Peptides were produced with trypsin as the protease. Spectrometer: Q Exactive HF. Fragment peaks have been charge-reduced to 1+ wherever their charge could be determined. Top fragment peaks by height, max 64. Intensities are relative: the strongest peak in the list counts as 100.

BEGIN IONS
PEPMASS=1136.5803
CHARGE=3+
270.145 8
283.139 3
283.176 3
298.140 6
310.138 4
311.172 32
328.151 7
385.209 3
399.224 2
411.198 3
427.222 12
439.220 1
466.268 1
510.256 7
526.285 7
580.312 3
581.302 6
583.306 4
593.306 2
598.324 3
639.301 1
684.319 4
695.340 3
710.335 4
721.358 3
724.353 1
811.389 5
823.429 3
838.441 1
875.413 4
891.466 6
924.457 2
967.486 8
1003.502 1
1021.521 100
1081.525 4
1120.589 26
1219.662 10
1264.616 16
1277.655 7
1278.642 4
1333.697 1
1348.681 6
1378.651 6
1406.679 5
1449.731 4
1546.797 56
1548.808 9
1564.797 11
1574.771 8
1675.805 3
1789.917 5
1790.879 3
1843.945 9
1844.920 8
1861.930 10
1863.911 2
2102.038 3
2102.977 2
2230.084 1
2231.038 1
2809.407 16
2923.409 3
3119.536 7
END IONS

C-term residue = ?
Lysine, symbol K.

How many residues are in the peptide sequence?
Its length is 32 residues.

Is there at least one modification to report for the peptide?
Nope.

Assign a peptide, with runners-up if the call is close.
SSIPVNPGQQAVKEEPAEPTEVVPLTAEAYEK
Est. probability: 99%

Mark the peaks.
439.220 → y3
510.256 → y4
639.301 → y5
710.335 → y6
811.389 → y7
924.457 → y8
1021.521 → y9
1120.589 → y10
1219.662 → y11
1348.681 → y12
1449.731 → y13
1546.797 → y14
838.441 → y15^2+
1843.945 → y17
2102.038 → y19
2230.084 → y20
385.209 → b4
598.324 → b6
1564.797 → b15
1861.930 → b18
1003.502 → y9-18
270.145 → b3-18
466.268 → b5-18
580.312 → b6-18
581.302 → b6-17
1844.920 → b18-17
283.139 → PGQ internal
298.140 → EPA internal
310.138 → EPT-18 internal
311.172 → PVN internal
328.151 → EPT internal
411.198 → PGQQ internal
427.222 → PTEV internal
526.285 → PTEVV internal
583.306 → PLTAEA internal
593.306 → PVNPGQ internal

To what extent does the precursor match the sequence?
The mass error is +1.4 ppm, as the calculated m/z is 1136.5787.

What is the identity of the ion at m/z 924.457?
The peak at m/z 924.457 is y8: the last 8 residues (LTAEAYEK), charge 1+.